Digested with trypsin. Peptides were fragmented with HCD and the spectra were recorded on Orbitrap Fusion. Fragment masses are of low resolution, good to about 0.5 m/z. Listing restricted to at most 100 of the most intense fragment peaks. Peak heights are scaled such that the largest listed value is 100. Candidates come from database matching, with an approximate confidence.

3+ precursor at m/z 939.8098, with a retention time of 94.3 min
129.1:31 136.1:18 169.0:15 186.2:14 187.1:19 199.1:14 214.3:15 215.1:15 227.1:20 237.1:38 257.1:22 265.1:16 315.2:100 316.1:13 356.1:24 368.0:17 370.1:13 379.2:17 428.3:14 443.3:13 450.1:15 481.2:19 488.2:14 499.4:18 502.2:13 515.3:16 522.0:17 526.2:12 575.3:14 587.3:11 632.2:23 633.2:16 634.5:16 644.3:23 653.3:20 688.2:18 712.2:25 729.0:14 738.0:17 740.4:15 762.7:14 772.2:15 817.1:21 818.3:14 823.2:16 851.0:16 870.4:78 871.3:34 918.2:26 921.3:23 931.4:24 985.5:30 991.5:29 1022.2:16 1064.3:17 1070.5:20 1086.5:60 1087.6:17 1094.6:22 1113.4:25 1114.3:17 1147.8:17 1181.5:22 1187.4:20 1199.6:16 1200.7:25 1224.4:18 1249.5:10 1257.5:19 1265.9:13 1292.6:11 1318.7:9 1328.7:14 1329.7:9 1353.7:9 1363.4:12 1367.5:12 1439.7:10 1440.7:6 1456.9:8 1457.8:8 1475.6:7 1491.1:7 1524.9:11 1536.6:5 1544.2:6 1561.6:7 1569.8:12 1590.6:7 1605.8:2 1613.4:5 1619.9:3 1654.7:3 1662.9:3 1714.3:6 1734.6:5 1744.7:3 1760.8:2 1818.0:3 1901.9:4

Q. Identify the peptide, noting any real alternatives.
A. TYNASITLQQQLQELTDPEESIPAK, probability 99%

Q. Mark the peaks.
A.
* 315.2 = y3
* 428.3 = y4
* 515.3 = y5
* 644.3 = y6
* 870.4 = y8
* 985.5 = y9
* 1086.5 = y10
* 1199.6 = y11
* 1328.7 = y12
* 1456.9 = y13
* 729.0 = y13++
* 1569.8 = y14
* 265.1 = b2
* 379.2 = b3
* 450.1 = b4
* 129.1 = y1-H2O
* 632.2 = b6-H2O
* 237.1 = a2
* 136.1 = imm(Y)
* 871.3 = y8 isotope
* 1329.7 = y12 isotope
* 1457.8 = y13 isotope

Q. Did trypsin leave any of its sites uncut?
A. No site was missed.

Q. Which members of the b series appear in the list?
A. b2, b3 and b4.

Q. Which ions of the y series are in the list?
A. y3, y4, y5, y6, y8, y9, y10, y11, y12, y13 and y14.